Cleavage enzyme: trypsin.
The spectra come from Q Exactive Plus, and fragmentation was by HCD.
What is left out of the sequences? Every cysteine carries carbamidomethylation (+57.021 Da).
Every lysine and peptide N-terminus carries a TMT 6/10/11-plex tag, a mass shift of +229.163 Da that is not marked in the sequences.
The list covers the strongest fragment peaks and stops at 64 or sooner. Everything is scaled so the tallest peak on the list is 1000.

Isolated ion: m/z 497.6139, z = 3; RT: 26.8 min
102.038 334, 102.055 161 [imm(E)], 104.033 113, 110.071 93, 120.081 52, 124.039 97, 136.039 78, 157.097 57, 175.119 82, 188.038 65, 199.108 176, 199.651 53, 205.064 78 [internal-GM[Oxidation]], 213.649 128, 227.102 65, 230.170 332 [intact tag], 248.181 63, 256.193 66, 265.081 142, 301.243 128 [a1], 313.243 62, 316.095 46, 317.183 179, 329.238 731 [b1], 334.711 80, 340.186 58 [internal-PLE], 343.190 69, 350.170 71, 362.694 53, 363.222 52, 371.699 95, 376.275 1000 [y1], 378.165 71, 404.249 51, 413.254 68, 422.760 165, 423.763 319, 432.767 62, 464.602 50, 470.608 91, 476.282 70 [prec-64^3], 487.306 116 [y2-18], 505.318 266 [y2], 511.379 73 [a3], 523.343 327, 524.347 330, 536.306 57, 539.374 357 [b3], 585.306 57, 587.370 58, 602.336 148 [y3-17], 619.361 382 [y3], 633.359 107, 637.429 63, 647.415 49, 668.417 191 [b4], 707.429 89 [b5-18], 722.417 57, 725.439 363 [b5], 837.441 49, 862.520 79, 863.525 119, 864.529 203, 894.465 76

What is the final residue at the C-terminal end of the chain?
Residue: lysine (K).

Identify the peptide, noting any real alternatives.
VPLEGM[Oxidation]NEK
P(correct): 99%